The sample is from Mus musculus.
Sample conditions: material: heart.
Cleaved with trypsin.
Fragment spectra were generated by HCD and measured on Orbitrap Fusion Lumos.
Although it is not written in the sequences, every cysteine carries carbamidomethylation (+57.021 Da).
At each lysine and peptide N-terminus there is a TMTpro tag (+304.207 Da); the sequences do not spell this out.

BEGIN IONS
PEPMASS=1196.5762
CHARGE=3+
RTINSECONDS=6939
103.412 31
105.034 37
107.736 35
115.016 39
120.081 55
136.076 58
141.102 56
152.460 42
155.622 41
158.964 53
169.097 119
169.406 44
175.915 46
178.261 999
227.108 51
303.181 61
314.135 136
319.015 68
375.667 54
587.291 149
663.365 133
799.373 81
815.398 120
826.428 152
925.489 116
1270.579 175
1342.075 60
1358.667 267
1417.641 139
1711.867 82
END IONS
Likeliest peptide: ETQYVDDDFPTDFPAIAPFLADIDTSHSR
Conf.: fairly confident
Elemental formula: C155[13C]7H236N36[15N]2O54
Monoisotopic mass: 3586.7065 Da
Mass error: +0.1 ppm
Backbone bonds with an ion: 8 of 28
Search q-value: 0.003
Observed mass: 3586.707 Da
Order not fixed by the main ion series: E1-Q3, P10-A17, P18-D22, I23-D24, T25-R29
What each peak is: 120.081 Imm-F | 136.076 Imm-Y | 314.135 internal PTD | 587.291 y_5 | 663.365 b_3 | 815.398 y_7 | 826.428 b_4 | 925.489 b_5 | 1270.579 b_8 | 1358.667 y_12 | 1417.641 b_9